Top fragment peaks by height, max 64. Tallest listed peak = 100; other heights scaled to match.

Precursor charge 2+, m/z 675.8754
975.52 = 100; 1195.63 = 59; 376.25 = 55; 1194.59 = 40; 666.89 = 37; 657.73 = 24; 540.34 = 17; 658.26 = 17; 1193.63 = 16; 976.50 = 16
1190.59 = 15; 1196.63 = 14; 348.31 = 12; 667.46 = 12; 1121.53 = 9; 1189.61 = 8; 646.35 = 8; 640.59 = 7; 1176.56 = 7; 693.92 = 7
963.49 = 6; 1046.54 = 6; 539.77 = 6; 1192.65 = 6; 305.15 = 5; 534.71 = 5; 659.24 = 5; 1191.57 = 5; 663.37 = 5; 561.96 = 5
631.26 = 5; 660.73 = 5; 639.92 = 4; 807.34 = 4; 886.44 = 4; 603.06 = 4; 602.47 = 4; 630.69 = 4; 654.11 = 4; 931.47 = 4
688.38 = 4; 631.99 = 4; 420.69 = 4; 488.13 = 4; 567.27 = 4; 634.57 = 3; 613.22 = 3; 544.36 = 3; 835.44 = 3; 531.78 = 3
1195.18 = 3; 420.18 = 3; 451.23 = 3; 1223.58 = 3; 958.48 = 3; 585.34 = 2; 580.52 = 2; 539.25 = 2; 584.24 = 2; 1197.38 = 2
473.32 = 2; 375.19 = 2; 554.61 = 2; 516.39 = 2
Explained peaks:
- 975.52: y9
- 376.25: b1
- 666.89: precursor-H2O^2+
- 976.50: y9 isotope
- 348.31: a1
- 646.35: y5-NH3
- 1176.56: b9
- 963.49: b7
- 663.37: y5
- 688.38: b5
- 544.36: b3
- 835.44: b6
- 958.48: y9-NH3
- 473.32: b2
Call: (tmtpro)-APAGSFQVNR, 0.98
Modifications: a TMTpro tag on the N-terminus | Elemental formula: C53[13C]7H96N16[15N]2O17 | Precursor mass error: -1.0 ppm | Share of listed intensity explained: 40% | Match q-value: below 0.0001

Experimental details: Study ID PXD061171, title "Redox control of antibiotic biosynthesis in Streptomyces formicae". Taxon: Streptomyces formicae. Conditions of this sample: material: whole-cell biomass; medium: SFM agar; time: 5 days growth. The proteins underwent trypsin digestion. The measurements used Orbitrap Eclipse as the mass spectrometer and CID for fragmentation. Fragments were measured at unit resolution, so match them within 0.5 m/z.